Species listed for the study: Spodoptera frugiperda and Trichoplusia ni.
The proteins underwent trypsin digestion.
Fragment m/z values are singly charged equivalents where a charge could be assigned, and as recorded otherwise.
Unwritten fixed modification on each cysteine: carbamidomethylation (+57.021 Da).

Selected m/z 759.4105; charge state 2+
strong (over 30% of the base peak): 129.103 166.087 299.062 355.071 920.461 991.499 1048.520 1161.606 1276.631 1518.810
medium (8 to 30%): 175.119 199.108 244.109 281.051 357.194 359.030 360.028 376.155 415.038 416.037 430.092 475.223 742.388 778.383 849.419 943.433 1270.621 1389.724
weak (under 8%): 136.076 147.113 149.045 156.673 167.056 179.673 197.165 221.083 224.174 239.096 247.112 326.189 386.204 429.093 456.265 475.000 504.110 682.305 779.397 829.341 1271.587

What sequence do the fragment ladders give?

The uncharged mass of the precursor at m/z 759.4105 (2+) is 1516.806 Da.

y series, reading in from the C-terminus, initial value water plus a proton (19.018):
y1 175.119: +156.101 = R
y(n) 778.383: +603.264 = an unread stretch
y(n) 849.419: +71.036 = A
y(n) 920.461: +71.042 = A
y(n) 991.499: +71.038 = A
y(n) 1048.520: +57.021 = G
y(n) 1161.606: +113.086 = L/I
y(n) 1276.631: +115.025 = D
y(n) 1389.724: +113.093 = L/I
Going from the last y ion to the whole peptide (MH+): 128.09 = K

From these steps alone: KLDLGAAA[603.264 Da]R. Leu and Ile weigh the same, so both are written L.

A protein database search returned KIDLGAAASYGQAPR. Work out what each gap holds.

The gap of 603.264 is SYGQAP, calculated 603.265.
Its calculated mass is 1516.800 Da, and the precursor gives 1516.806.

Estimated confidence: 99%
Peak assignments: 136.08 is immonium Y, 175.12 is y1, 224.17 is b2-H2O, 778.38 is y7, 849.42 is y8, 920.46 is y9, 991.50 is y10, 1048.52 is y11, 1161.61 is y12, 1276.63 is y13, 1389.72 is y14